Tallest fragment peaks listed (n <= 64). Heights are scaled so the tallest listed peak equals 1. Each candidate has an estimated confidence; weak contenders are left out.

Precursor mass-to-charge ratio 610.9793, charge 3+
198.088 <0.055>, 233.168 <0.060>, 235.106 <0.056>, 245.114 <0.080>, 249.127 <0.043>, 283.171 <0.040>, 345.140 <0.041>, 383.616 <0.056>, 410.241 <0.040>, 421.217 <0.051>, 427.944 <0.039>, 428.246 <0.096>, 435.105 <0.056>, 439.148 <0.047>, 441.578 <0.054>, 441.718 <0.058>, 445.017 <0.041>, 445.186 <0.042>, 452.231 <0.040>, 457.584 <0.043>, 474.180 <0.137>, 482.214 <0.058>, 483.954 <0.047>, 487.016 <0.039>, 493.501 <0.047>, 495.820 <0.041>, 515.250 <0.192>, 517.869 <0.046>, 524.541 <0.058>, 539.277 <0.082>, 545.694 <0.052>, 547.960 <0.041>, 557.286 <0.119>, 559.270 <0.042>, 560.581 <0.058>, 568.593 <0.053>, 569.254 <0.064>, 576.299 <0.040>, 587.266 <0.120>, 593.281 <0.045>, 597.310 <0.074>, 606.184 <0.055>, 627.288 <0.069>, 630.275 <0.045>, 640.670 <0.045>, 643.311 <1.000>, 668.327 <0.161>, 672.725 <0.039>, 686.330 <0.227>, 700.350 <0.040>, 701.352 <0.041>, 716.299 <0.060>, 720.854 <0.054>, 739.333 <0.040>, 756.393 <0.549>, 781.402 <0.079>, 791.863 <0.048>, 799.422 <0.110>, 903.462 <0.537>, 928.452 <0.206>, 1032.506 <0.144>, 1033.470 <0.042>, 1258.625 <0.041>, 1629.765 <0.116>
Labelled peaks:
* 245.114 = y2
* 515.250 = y5
* 643.311 = y6
* 756.393 = y7
* 903.462 = y8
* 452.231 = y8++
* 1032.506 = y9
* 428.246 = b4
* 557.286 = b5
* 686.330 = b6
* 799.422 = b7
* 928.452 = b8
* 249.127 = y5-H2O++
* 410.241 = b4-H2O
* 539.277 = b5-H2O
* 668.327 = b6-H2O
* 781.402 = b7-H2O
* 345.140 = int SQE
* 474.180 = int SQEE
Rank 1: LVSQEEIEFIQRGGPE - very strong
Modifications: none
Formula: C80H127N21O28
Theoretical neutral mass: 1829.9159 Da
Mass error: +0.1 ppm
Matched intensity: 62%
Cleavages seen: 9 of 15
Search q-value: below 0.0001
Protein match: Alpha-ketoglutarate dehydrogenase component 4 (KGD4, P82908)
Location: 88-103
Measured neutral mass: 1829.916 Da

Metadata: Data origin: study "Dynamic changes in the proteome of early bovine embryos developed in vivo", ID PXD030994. The analysed material came from Bos taurus. The study follows proteome changes across preimplantation development of bovine embryos produced in vivo in superovulated, inseminated donor cows. Pools of embryos at successive stages (8-12 cell, morula, compact morula, blastocyst in these runs) were compared by label-free spectral counting, with pairwise comparisons between consecutive stages. The protein sample was treated with trypsin for digestion. Acquisition was done on timsTOF Pro.